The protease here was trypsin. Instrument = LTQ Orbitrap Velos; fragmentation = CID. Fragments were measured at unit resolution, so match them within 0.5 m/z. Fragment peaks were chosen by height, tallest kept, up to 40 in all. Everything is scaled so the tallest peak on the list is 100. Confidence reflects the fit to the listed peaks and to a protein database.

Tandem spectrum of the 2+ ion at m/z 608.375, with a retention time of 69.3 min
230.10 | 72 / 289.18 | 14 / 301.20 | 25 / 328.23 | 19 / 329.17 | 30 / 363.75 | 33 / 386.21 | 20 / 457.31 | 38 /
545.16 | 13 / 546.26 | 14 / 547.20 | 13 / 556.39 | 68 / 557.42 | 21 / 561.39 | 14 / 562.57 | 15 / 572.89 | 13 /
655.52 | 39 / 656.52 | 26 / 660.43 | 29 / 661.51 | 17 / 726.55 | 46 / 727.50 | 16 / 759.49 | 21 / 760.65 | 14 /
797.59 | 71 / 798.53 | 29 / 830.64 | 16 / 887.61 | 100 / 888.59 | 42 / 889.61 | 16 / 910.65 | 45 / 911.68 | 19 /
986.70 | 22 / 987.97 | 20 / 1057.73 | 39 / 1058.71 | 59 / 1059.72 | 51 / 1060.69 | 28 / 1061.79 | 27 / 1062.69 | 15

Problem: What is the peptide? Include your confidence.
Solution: [TMT6plex]-VGAVVAALMR, probability 99%

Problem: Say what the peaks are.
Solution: {"289.18": "y2-NH3", "301.20": "a1", "329.17": "b1", "386.21": "b2", "457.31": "b3", "556.39": "b4", "557.42": "b4 iso1", "561.39": "y5", "655.52": "b5", "660.43": "y6", "661.51": "y6 iso1", "726.55": "b6", "727.50": "b6 iso1", "759.49": "y7", "760.65": "y7 iso1", "797.59": "b7", "798.53": "b7 iso1", "830.64": "y8", "887.61": "y9", "888.59": "y9 iso1", "910.65": "b8", "911.68": "b8 iso1"}

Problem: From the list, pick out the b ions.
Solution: b1, b2, b3, b4, b5, b6, b7 and b8.

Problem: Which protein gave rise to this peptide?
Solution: tyrosine--tRNA ligase (PECAL_3P28380, A0A8J2SR28), residues 557 to 566.